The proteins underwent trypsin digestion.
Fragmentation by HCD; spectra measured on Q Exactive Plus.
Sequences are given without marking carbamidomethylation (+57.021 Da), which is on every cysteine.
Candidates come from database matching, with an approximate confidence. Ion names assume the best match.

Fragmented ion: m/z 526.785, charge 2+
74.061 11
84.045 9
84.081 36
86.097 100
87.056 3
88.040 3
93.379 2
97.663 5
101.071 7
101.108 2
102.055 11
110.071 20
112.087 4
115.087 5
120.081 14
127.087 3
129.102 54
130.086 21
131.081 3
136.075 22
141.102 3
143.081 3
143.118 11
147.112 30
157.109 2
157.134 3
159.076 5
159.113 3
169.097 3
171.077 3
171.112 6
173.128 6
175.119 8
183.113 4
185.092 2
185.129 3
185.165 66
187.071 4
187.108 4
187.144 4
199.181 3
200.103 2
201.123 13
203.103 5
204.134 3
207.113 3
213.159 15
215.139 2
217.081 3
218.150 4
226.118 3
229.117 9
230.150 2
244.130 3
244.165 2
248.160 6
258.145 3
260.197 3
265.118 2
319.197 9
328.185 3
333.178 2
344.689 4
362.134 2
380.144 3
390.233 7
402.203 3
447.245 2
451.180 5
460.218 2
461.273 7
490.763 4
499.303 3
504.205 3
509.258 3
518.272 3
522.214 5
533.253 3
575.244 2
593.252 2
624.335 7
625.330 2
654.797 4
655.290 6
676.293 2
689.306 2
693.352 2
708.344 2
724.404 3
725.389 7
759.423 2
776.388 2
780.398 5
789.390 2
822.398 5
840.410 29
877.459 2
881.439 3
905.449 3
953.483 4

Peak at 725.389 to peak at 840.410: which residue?
Between the peaks lies a gap of 115.021, matching aspartate (D), for which the residue mass is 115.027.

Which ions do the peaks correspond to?
147.11 = y1 | 248.16 = y2 | 319.20 = y3 | 390.23 = y4 | 461.27 = y5 | 624.34 = y6 | 725.39 = y7 | 840.41 = y8 | 953.48 = y9 | 213.16 = b2 | 328.19 = b3 | 129.10 = y1-H2O | 130.09 = y1-NH3 | 230.15 = y2-H2O | 822.40 = y8-H2O | 185.17 = a2 | 518.27 = precursor-NH3++ | 115.09 = int AA-CO | 143.08 = int AA | 201.12 = int ID-CO | 217.08 = int DT | 226.12 = int AAT-H2O | 229.12 = int ID | 244.13 = int AAT | 265.12 = int TY | 362.13 = int DTY-H2O | 380.14 = int DTY | 451.18 = int DTYA | 74.06 = imm(T) | 84.08 = imm(K-NH3) | 86.10 = imm(L/I) | 88.04 = imm(D) | 101.11 = imm(K) | 136.08 = imm(Y)

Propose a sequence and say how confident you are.
VIDTYAAATK, secure

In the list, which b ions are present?
b2 and b3.